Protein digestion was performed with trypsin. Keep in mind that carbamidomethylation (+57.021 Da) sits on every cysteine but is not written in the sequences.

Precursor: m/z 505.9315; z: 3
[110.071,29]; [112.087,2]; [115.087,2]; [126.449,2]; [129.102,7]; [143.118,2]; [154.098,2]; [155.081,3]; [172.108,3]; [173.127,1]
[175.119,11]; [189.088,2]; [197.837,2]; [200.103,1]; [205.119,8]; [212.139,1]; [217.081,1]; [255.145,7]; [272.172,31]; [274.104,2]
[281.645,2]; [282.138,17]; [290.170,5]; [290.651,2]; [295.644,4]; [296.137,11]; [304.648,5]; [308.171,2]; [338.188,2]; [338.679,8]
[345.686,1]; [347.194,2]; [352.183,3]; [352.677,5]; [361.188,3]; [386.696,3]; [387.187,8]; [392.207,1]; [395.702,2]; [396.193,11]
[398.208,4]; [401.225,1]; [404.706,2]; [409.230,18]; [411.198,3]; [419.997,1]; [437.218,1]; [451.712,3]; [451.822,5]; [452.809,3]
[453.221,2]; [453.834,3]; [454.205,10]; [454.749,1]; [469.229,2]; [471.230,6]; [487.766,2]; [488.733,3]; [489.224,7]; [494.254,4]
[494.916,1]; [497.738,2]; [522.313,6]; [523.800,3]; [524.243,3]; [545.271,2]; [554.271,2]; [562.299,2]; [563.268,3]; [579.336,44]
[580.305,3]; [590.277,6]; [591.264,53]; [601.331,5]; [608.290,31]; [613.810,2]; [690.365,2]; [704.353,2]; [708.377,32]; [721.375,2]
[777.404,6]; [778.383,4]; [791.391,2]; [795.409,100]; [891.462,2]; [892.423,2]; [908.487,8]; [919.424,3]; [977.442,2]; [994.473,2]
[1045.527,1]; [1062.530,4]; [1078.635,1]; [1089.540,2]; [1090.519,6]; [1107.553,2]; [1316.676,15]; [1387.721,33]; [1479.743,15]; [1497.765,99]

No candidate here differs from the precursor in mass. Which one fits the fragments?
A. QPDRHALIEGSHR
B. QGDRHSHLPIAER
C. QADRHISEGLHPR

The answer is C. Matched b and y ions by option: 2 for A, 2 for B and 26 for C.

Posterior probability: 0.99
Annotation: immonium H (110.07); immonium R-NH3 (112.09); a2 (172.11); y1 (175.12); int SE-CO (189.09); b2 (200.10); y3 2+ (205.12); int SE (217.08); y2-NH3 (255.15); y2 (272.17); int SEG (274.10); y5 2+ (290.17); b5-H2O 2+ (295.64); b5-NH3 2+ (296.14); b5 2+ (304.65); int GLH (308.17); y6-H2O 2+ (345.69); b6-H2O 2+ (352.18); b6-NH3 2+ (352.68); b6 2+ (361.19); int ISEG (387.19); y3-NH3 (392.21); b7-H2O 2+ (395.70); b7-NH3 2+ (396.19); y7 2+ (398.21); y10 3+ (401.23); b7 2+ (404.71); y3 (409.23); b4-H2O (453.22); b4-NH3 (454.21); y8 2+ (454.75); b8 2+ (469.23); b4 (471.23); b9-H2O 2+ (488.73); b9-NH3 2+ (489.22); b9 2+ (497.74); y4 (522.31); b10-H2O 2+ (545.27); y5 (579.34); b5-H2O (590.28); b5-NH3 (591.26); y10 2+ (601.33); b5 (608.29); b11-H2O 2+ (613.81); y6-H2O (690.37); b6-NH3 (704.35); y6 (708.38); b6 (721.38); y7-H2O (777.40); y7-NH3 (778.38); y7 (795.41); y8-NH3 (891.46); y8 (908.49); b9-NH3 (977.44); b9 (994.47); b10-H2O (1089.54); b10-NH3 (1090.52); b10 (1107.55); y11 (1316.68); y12 (1387.72)